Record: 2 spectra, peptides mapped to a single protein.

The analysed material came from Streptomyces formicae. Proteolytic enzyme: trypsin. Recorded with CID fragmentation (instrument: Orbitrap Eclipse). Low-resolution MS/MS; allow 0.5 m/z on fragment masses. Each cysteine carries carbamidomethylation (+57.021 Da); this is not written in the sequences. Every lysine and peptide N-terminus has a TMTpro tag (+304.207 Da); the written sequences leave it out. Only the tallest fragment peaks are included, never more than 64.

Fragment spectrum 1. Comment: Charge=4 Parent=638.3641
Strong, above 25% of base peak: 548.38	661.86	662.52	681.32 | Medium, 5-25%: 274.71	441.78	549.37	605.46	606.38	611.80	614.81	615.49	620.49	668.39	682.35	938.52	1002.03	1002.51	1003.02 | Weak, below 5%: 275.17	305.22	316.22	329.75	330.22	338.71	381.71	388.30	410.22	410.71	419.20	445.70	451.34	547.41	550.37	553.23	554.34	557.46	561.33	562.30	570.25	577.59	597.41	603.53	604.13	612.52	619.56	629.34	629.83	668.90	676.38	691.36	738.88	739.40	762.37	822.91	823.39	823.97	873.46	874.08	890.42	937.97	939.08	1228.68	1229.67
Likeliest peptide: GEAEAGAKPGPATEQPK (99%)
Matched peaks:
ion	m/z
y1	451.34
y2	548.38
y2 2+	274.71
y3	676.38
y9	1228.68
y9 2+	614.81
b4	691.36
b8 2+	661.86
b10 2+	738.88
b14 2+	937.97
b15 2+	1002.03
y2 iso1	549.37
y9 iso1	1229.67

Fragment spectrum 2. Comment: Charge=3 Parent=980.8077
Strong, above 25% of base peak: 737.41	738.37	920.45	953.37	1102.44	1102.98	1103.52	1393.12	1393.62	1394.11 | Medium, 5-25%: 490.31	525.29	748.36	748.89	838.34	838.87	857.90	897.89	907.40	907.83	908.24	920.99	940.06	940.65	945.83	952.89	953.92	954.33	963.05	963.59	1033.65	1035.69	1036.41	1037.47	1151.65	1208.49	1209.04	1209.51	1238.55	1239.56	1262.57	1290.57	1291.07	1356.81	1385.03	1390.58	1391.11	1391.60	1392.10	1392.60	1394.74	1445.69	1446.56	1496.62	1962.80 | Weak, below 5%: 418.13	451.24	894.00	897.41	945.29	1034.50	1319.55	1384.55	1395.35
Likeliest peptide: GYPDPSDFFDWASGDKEGWR (99%)
Matched peaks:
ion	m/z
y3	418.13
y5 2+	490.31
y7	1151.65
y8	1238.55
y10 2+	748.36
y13 2+	953.37
y16 2+	1102.98
y18 2+	1209.04
b2	525.29
b4	737.41
b7	1036.41
b10	1445.69
b4 iso1	738.37
b7 iso1	1037.47
y8 iso1	1239.56

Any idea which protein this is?
Transcriptional regulator, PadR family (KY5_5407c, A0A291QG53).

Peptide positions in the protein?
GYPDPSDFFDWASGDKEGWR (143-162), GEAEAGAKPGPATEQPK (268-284).

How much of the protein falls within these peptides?
They account for 37 of the protein's 362 residues (10%).